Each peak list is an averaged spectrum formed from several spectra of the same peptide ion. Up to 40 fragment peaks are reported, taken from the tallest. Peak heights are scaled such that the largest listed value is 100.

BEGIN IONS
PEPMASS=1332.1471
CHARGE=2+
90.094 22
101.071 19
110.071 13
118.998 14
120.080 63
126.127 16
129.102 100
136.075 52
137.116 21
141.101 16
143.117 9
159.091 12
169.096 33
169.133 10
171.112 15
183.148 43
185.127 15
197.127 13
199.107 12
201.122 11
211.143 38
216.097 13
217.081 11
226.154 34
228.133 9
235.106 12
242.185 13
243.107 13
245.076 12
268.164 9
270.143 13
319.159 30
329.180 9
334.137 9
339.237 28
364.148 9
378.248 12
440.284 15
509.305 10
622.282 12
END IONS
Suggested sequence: EN(+0.98)N(+0.98)FALPAVNCVGTDSINAVLETAAK (0.20) / EN(+0.98)NFALPAVN(+0.98)CVGTDSINAVLETAAK (0.15) / EN(+0.98)NFALPAVNCVGTDSIN(+0.98)AVLETAAK (0.10) / ENN(+0.98)FALPAVN(+0.98)CVGTDSINAVLETAAK (0.10)
The fragments leave the site open.
Annotated peaks (best match): y1-H2O+ at 129.102 | imm. F at 120.080 | b2+ at 245.076 | y2-NH3+ at 201.122 | a2+ at 217.081

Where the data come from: The origin of the sample is Escherichia coli. Spectra were acquired by HCD fragmentation.